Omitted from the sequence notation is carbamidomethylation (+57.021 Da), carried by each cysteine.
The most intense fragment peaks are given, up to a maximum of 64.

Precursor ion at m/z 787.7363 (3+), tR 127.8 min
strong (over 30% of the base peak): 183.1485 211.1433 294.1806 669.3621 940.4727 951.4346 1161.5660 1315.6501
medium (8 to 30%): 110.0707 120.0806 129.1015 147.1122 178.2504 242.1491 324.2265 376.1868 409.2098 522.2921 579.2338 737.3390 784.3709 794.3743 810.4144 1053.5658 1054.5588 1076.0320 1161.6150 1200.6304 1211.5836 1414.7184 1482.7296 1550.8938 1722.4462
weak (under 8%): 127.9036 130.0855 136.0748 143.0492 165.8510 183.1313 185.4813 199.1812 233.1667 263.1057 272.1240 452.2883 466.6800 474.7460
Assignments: [(110.0707, "immonium H"), (120.0806, "immonium F"), (129.1015, "y1-H2O"), (130.0855, "y1-NH3"), (147.1122, "y1"), (183.1485, "a2"), (211.1433, "b2"), (242.1491, "IQ internal"), (272.1240, "GVD internal"), (294.1806, "y2"), (324.2265, "b3"), (376.1868, "DFI internal"), (409.2098, "y3"), (452.2883, "b4"), (522.2921, "y4"), (669.3621, "y5"), (810.4144, "b7"), (940.4727, "y8"), (1053.5658, "y9"), (1076.0320, "y18 2+"), (1161.5660, "b10"), (1200.6304, "y10"), (1315.6501, "y11"), (1414.7184, "y12")]
Best hit: PIIQGWDHVDFIGVDFLDFK (confidence 50%); or PILQGWDHVDFIGVDFLDFK (confidence 50%)
These differ only by I and L, which have the same mass.

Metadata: Source species: Staphylococcus aureus. Proteins were proteolysed with trypsin. Spectrometer: Orbitrap Fusion Lumos.